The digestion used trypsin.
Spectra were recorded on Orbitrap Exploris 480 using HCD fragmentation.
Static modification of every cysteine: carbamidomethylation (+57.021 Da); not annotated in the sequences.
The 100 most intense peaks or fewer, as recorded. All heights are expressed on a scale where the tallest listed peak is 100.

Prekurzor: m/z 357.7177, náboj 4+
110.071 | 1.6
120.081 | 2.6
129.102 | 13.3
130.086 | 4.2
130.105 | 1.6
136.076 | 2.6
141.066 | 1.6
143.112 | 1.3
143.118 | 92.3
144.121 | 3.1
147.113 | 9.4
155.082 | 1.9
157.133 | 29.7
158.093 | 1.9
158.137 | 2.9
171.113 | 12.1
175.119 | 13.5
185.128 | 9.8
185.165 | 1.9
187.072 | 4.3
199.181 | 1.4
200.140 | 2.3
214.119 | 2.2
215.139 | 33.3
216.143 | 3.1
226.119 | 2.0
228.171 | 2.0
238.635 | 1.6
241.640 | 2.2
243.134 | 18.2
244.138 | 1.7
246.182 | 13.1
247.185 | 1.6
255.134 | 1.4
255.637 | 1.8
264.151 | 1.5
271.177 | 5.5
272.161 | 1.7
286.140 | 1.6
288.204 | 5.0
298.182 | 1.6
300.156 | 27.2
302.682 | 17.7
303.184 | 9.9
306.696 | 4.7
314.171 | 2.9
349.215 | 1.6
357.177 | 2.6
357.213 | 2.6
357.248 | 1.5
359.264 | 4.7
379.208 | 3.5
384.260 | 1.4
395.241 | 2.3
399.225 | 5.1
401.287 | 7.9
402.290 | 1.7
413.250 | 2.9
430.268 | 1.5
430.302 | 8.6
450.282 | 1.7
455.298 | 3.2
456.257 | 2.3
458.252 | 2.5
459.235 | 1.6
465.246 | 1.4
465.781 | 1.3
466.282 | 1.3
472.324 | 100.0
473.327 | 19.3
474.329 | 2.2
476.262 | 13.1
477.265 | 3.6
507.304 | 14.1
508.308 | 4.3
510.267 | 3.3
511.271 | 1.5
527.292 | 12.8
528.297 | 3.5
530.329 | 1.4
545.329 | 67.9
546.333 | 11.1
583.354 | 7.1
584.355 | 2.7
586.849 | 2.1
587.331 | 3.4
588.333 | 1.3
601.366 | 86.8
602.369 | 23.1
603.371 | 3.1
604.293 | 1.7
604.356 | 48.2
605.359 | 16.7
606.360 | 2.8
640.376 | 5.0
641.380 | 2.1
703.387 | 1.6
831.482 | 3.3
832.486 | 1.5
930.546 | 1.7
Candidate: ALANKVNIPGFRK (99%)
Modifications: none
Chemical formula: C65H110N20O16
Error: +0.6 ppm
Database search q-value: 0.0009
Order taken from the database: A1-L2, N4-K5, N7-I8, F11-R12
Assignments: F immonium = 120.08, y1-H2O = 129.10, y1-NH3 = 130.09, y1-H2O 13C = 130.11, y1 = 147.11, a2 = 157.13, a2 13C = 158.14, b2 = 185.13, a3 = 228.17, y5 2+ = 302.68, y5 2+ 13C = 303.18, y3 = 450.28, y8 2+ = 465.78, y8 2+ 13C = 466.28, y4 = 507.30, y4 13C = 508.31, y10 2+ = 586.85, y5-NH3 = 587.33, y5-NH3 13C = 588.33, y5 = 604.36, y5 13C = 605.36, y5 13C2 = 606.36, y7 = 831.48, y7 13C = 832.49, y8 = 930.55